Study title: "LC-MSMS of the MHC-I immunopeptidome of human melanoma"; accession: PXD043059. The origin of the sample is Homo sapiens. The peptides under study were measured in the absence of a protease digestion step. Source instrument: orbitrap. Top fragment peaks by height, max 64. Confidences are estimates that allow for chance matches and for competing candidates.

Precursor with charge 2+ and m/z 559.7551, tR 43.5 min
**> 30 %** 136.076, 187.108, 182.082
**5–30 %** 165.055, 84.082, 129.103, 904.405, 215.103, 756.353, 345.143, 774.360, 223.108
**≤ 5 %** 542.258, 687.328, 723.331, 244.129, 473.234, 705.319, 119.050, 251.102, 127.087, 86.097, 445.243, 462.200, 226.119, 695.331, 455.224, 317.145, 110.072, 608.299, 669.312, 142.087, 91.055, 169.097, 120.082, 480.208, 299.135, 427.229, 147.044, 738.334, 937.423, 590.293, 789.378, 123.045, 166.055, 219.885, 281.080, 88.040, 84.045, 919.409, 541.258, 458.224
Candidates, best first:
- DVDKTGASYY, probability 99%
Molecular formula: C49H71N11O19
Calculated monoisotopic mass: 1117.4928 Da
Matched intensity: 73%
Protein match: Eukaryotic translation initiation factor 2A (EIF2A, Q9BY44)
Residues: 242-251
Organism: Homo sapiens
Measured neutral mass: 1117.496 Da
Stretches of unproven order: D1-V2, T5-A7
Annotation: immonium K-NH3 (84.082) | a1 (88.040) | immonium Y (136.076) | y1 (182.082) | a2 (187.108) | b2 (215.103) | internal SY-CO (223.108) | internal DK (244.129) | internal SY (251.102) | internal TGAS (317.145) | y2 (345.143) | b4 (458.224) | b5-H2O (541.258) | b7-H2O (669.312) | b7 (687.328) | b8-H2O (756.353) | b8 (774.360) | y7 (789.378) | y8 (904.405) | b9-H2O (919.409) | b9 (937.423)